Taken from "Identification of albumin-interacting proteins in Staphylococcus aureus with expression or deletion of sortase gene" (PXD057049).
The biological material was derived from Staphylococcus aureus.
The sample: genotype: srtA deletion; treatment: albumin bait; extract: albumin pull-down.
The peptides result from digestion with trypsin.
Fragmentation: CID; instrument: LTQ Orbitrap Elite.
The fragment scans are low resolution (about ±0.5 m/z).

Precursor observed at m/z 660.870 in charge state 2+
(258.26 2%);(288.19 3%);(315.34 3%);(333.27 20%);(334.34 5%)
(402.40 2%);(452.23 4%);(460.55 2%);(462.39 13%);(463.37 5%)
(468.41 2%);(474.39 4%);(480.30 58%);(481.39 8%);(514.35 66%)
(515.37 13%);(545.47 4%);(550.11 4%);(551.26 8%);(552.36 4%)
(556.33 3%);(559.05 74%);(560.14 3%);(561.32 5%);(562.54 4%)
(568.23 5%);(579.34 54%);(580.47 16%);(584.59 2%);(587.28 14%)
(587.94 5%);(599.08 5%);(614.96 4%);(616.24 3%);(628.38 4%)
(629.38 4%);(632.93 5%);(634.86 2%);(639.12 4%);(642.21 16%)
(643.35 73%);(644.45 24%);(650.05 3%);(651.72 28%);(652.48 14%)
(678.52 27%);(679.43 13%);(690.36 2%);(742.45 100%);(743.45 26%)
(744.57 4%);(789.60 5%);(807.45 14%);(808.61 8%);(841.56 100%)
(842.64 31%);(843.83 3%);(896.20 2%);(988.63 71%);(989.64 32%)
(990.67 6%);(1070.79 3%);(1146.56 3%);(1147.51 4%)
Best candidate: FGKFVVEPLER
ID confidence: almost certain
Modified residues: none
Calculated monoisotopic mass: 1319.7238 Da
Matched intensity: 85%
Cleavages seen: 8 of 10
Protein match: DNA-directed RNA polymerase subunit alpha (rpoA, P66705)
Precursor neutral mass: 1319.725 Da
Order not shown by the fragments: P8-E10
Fragment assignments: b3-H2O at 315.34, b3 at 333.27, a4 at 452.23, b4-H2O at 462.39, b4 at 480.30, b4 isotope at 481.39, y4 at 514.35, y4 isotope at 515.37, y9++ at 559.05, b5-H2O at 561.32, b5 at 579.34, b5 isotope at 580.47, y10++ at 587.28, y5 at 643.35, y5 isotope at 644.45, parent-H2O++ at 651.72, b6 at 678.52, b6 isotope at 679.43, y6 at 742.45, y6 isotope at 743.45, b7-H2O at 789.60, b7 at 807.45, b7 isotope at 808.61, y7 at 841.56, y7 isotope at 842.64, y8 at 988.63, y8 isotope at 989.64, b10 at 1146.56